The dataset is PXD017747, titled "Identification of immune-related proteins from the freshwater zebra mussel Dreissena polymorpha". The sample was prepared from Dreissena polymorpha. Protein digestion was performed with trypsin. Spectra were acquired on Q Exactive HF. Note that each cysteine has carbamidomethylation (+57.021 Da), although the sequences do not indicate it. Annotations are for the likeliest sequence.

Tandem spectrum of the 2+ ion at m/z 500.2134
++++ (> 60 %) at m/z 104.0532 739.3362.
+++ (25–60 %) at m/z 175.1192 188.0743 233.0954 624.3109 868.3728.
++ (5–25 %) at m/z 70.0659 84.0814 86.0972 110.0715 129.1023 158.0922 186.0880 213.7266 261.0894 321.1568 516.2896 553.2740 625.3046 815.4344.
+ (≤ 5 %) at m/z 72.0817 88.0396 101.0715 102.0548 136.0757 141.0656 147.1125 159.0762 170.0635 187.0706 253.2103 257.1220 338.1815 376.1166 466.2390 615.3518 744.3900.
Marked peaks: immonium D (88.04) | immonium Q (101.07) | immonium E (102.05) | immonium M (104.05) | immonium Y (136.08) | AS-H2O internal (141.07) | y1-NH3 (158.09) | AS internal (159.08) | y1 (175.12) | DA internal (187.07) | a2 (233.10) | b2 (261.09) | y2-NH3 (321.16) | y2 (338.18) | b3 (376.12) | y3 (466.24) | y4 (553.27) | y5 (624.31) | y6 (739.34) | y7 (868.37)
Best candidate: MEDASQYR - 99%
Modifications: none
Molecular formula: C40H62N12O16S
Precursor mass error: -0.5 ppm
Bonds covered: 7 of 7
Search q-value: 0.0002
Measured neutral mass: 998.412 Da
Order taken from the database: none